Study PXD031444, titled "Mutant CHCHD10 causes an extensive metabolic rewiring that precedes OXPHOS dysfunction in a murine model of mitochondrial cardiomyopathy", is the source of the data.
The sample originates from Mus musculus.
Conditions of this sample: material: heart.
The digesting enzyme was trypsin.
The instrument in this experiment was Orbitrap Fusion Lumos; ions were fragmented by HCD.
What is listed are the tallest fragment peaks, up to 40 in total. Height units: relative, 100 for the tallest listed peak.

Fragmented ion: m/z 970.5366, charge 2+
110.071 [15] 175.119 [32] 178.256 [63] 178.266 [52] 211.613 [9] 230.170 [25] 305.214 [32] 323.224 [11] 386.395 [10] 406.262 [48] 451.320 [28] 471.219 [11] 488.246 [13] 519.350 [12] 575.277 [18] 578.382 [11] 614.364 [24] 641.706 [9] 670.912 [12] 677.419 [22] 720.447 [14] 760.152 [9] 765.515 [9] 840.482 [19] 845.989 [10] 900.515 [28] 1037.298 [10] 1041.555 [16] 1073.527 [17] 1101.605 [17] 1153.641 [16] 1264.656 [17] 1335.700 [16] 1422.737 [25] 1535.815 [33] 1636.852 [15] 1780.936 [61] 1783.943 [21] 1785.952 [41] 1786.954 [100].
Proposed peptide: [+304.2071]-TISAYAELVISPSER
Conf.: almost certain
Modified residues: a TMTpro tag on the N-terminus | Mass error: -0.0 ppm | Bond coverage: 9 of 14 | From protein: Titin (Ttn, A2ASS6) | Position in protein: 15234-15248 | Taxon: Mus musculus
Matched peaks:
175.12	y1
305.21	tag ion
406.26	b1
471.22	y4-NH3
488.25	y4
519.35	b2
575.28	y5
578.38	a3
677.42	b4
840.48	b5
900.52	y8
1153.64	b8